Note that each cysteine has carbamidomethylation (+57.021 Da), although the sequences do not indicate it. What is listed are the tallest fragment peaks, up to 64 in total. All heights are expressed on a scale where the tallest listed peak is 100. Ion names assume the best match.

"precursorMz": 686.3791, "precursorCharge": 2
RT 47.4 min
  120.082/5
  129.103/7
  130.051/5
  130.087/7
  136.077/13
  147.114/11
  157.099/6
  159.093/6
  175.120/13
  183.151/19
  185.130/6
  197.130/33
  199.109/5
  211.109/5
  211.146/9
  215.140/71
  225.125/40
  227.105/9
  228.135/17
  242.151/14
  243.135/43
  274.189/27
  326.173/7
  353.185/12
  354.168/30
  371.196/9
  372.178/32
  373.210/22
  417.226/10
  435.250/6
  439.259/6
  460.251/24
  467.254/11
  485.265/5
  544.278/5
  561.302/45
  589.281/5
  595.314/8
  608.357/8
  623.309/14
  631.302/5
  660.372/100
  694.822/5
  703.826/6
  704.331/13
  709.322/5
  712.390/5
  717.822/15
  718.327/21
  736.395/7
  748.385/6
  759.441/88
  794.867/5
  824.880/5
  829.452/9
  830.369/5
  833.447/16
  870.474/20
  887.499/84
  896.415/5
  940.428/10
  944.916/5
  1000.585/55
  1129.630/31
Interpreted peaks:
y1 175.120
y2 274.189
y4 460.251
y5 561.302
y6 660.372
y7 759.441
y8 887.499
y9 1000.585
y10 1129.630
b2 243.135
b3 372.178
b4 485.265
b6 712.390
y5-NH3 544.278
y8-NH3 870.474
y8-H2O^2+ 435.250
b2-H2O 225.125
b3-H2O 354.168
b4-H2O 467.254
b5-H2O 595.314
a2 215.140
int QV 228.135
int LQ 242.151
int ELQ-H2O 353.185
int ELQ 371.196
Peptide call: ELELQVVTGEVR - 99%
Modifications: none; Chemical formula: C59H102N16O21; Calculated monoisotopic mass: 1370.7405 Da; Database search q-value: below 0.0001; Observed mass: 1370.744 Da; Order not fixed by the main ion series: E1-L2, G9-E10

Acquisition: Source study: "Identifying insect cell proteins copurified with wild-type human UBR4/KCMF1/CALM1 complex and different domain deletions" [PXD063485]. The sample is from Trichoplusia ni. The digest was prepared with trypsin. How were the spectra acquired? On Orbitrap Exploris 480, using HCD.